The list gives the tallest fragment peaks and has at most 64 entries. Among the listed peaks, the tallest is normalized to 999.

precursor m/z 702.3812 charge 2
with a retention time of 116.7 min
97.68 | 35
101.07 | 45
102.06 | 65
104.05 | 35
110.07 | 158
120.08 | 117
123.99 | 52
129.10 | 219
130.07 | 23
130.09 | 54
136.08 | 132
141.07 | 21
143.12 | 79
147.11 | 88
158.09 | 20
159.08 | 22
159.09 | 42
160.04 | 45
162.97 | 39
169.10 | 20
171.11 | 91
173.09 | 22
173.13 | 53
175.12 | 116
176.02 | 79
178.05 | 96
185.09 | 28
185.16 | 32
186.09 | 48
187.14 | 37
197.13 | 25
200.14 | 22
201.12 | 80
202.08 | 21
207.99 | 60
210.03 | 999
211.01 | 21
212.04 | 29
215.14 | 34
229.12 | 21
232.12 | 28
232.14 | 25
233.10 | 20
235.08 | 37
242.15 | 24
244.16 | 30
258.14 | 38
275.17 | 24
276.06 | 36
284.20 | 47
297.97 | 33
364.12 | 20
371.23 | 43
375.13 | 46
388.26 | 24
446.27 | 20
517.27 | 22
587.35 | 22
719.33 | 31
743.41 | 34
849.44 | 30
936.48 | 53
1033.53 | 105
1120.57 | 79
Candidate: GLISPSDFAQLQK (prob. 0.99)
Modifications: none; Formula: C63H102N16O20; Share of listed intensity explained: 29%; Bond coverage: 9 of 12; Source protein: Diacylglycerol kinase alpha (DGKA, P23743); Position in protein: 6-18; Neutral mass: 1402.748 Da
Identified fragments:
97.68 | 35 <unassigned>
101.07 | 45 <immonium Q>
102.06 | 65 <unassigned>
104.05 | 35 <unassigned>
110.07 | 158 <unassigned>
120.08 | 117 <immonium F>
123.99 | 52 <unassigned>
129.10 | 219 <y1-H2O>
130.07 | 23 <unassigned>
130.09 | 54 <y1-NH3>
136.08 | 132 <unassigned>
141.07 | 21 <unassigned>
143.12 | 79 <a2>
147.11 | 88 <y1>
158.09 | 20 <unassigned>
159.08 | 22 <unassigned>
159.09 | 42 <unassigned>
160.04 | 45 <unassigned>
162.97 | 39 <unassigned>
169.10 | 20 <unassigned>
171.11 | 91 <b2>
173.09 | 22 <unassigned>
173.13 | 53 <unassigned>
175.12 | 116 <unassigned>
176.02 | 79 <unassigned>
178.05 | 96 <unassigned>
185.09 | 28 <unassigned>
185.16 | 32 <unassigned>
186.09 | 48 <unassigned>
187.14 | 37 <unassigned>
197.13 | 25 <unassigned>
200.14 | 22 <unassigned>
201.12 | 80 <unassigned>
202.08 | 21 <unassigned>
207.99 | 60 <unassigned>
210.03 | 999 <unassigned>
211.01 | 21 <unassigned>
212.04 | 29 <unassigned>
215.14 | 34 <unassigned>
229.12 | 21 <unassigned>
232.12 | 28 <unassigned>
232.14 | 25 <unassigned>
233.10 | 20 <unassigned>
235.08 | 37 <unassigned>
242.15 | 24 <unassigned>
244.16 | 30 <unassigned>
258.14 | 38 <y2-NH3>
275.17 | 24 <y2>
276.06 | 36 <unassigned>
284.20 | 47 <b3>
297.97 | 33 <unassigned>
364.12 | 20 <unassigned>
371.23 | 43 <b4>
375.13 | 46 <unassigned>
388.26 | 24 <y3>
446.27 | 20 <unassigned>
517.27 | 22 <y9 2+>
587.35 | 22 <y5>
719.33 | 31 <unassigned>
743.41 | 34 <unassigned>
849.44 | 30 <y7>
936.48 | 53 <y8>
1033.53 | 105 <y9>
1120.57 | 79 <y10>

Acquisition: The specimen is from Homo sapiens. Recorded for this sample: material: reconstructed human epidermis; treatment: phthalic anhydride (13C). Protein digestion was performed with trypsin. Data acquired on Q Exactive HF.